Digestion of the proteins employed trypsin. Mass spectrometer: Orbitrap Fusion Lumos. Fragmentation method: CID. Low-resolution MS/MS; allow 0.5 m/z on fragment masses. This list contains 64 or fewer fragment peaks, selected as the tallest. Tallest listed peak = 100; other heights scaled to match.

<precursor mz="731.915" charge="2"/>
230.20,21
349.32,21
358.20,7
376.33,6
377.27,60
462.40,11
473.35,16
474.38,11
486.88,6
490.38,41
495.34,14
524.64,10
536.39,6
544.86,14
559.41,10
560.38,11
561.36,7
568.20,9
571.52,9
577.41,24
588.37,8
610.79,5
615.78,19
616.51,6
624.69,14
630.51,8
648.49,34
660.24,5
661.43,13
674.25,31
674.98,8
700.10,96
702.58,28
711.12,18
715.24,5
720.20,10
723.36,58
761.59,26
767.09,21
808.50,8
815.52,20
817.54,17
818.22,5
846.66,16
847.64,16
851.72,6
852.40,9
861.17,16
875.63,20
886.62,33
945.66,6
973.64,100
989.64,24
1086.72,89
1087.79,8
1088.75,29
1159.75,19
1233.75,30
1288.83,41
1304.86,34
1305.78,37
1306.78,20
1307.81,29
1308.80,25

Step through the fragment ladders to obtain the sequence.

The 2+ precursor at m/z 731.915 corresponds to a neutral mass of 1461.815 Da.

y series, read from the C-terminus, beginning at water plus a proton (19.018):
y? 474.38: +455.36 = a gap that this step does not resolve
y? 588.37: +113.99 = N
y? 702.58: +114.21 = N
y? 815.52: +112.94 = L/I
y? 886.62: +71.10 = A
y? 973.64: +87.02 = S
y? 1086.72: +113.08 = L/I
Between the last y ion and the whole peptide (MH+): 376.10 = F with the terminal +229.16

b ions, from the N-terminus, starting at a proton (1.007):
b1 377.27: +376.26 = F with the terminal +229.16
b2 490.38: +113.11 = L/I
b3 577.41: +87.03 = S
b4 648.49: +71.08 = A
b5 761.59: +113.10 = L/I
b6 875.63: +114.04 = N
b7 989.64: +114.01 = N
b8 1088.75: +99.11 = V
b9 1159.75: +71.00 = A
b10 1288.83: +129.08 = E
Remaining mass between the last b ion and MH+ - H2O: 155.98 = R

The peptide comes out as [TMT6plex]-FISALNNVAER, calculated mass 1461.814 Da. The steps do not tell L from I, so the letters chosen there are not shown by the ladders.

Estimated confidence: secure
Fragment assignments:
y4	474.38
y5 +N	588.37
y6 +N	702.58
y7 +L	815.52
y8 +A	886.62
y9 +S	973.64
y10 +I	1086.72
b1 +[TMT6plex]-F	377.27
b2 +I	490.38
b3 +S	577.41
b4 +A	648.49
b5 +L	761.59
b6 +N	875.63
b7 +N	989.64
b8 +V	1088.75
b9 +A	1159.75
b10 +E	1288.83
y3-NH3	358.20
b3-H2O	559.41
b4-H2O	630.51
a1	349.32
a2	462.40
parent-H2O++	723.36
y10 isotope	1087.79